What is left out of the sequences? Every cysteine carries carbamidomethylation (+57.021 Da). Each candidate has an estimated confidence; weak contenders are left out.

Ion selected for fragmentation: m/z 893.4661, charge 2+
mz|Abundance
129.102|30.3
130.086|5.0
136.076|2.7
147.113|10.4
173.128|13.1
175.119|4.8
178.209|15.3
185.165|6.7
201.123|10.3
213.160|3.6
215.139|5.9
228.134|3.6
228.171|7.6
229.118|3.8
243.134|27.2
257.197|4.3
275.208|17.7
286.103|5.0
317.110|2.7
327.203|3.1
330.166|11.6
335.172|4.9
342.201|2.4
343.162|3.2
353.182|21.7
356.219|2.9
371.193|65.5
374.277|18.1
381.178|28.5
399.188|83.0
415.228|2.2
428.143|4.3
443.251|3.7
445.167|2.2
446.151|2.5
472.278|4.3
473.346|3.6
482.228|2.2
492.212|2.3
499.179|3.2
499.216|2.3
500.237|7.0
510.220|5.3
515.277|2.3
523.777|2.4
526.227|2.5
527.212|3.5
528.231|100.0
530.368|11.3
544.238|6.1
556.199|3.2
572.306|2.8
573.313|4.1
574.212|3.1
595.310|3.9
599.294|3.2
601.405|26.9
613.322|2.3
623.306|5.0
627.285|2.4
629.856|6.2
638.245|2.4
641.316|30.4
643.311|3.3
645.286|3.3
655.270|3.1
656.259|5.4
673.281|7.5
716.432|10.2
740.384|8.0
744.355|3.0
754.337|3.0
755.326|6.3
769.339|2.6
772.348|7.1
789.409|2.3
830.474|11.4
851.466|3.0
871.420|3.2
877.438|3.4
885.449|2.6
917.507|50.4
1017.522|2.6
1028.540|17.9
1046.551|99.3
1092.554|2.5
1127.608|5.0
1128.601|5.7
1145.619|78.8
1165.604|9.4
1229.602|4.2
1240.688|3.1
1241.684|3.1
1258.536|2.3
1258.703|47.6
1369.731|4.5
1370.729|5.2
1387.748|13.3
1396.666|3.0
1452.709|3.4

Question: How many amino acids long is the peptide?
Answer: Length: 17 residues.

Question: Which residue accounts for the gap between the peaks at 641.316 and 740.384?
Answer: That is a gap of 99.068, so it matches valine (V) (residue mass 99.068).

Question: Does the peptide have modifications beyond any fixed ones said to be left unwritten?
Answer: Yes, the peptide is modified: cyclisation to pyroglutamate on the N-terminus.

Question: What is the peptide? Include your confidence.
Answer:
  (pyro)-ESSLELVESNDAGVVKK, probability 99%

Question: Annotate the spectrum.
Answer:
- 129.102: y1-H2O
- 130.086: y1-NH3
- 147.113: y1
- 173.128: internal SL-CO
- 185.165: internal LV-CO
- 201.123: internal SL
- 213.160: internal LV
- 215.139: internal LE-CO
- 228.134: internal AGV
- 228.171: internal VK
- 229.118: internal VE
- 243.134: internal LE
- 257.197: y2-H2O
- 275.208: y2
- 286.103: b3
- 317.110: internal SND
- 327.203: internal AGVV
- 330.166: internal SLE
- 342.201: internal ELV
- 343.162: internal DAGV
- 356.219: internal LEL
- 371.193: a4
- 374.277: y3
- 381.178: b4-H2O
- 399.188: b4
- 443.251: internal SLEL
- 446.151: internal ESND
- 473.346: y4
- 500.237: a5
- 510.220: b5-H2O
- 523.777: y10++
- 528.231: b5
- 530.368: y5
- 573.313: y11++
- 601.405: y6
- 613.322: a6
- 623.306: b6-H2O
- 629.856: y12++
- 641.316: b6
- 716.432: y7
- 740.384: b7
- 830.474: y8
- 917.507: y9
- 1028.540: y10-H2O
- 1046.551: y10
- 1127.608: y11-H2O
- 1128.601: y11-NH3
- 1145.619: y11
- 1240.688: y12-H2O
- 1241.684: y12-NH3
- 1258.703: y12
- 1369.731: y13-H2O
- 1370.729: y13-NH3
- 1387.748: y13

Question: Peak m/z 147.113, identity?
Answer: m/z: 147.113 | Ion: y1 | Description: the last residue (K), charge 1+

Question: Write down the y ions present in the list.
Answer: y1, y2, y3, y4, y5, y6, y7, y8, y9, y10, y11, y12 and y13.

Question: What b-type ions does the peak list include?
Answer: b3, b4, b5, b6 and b7.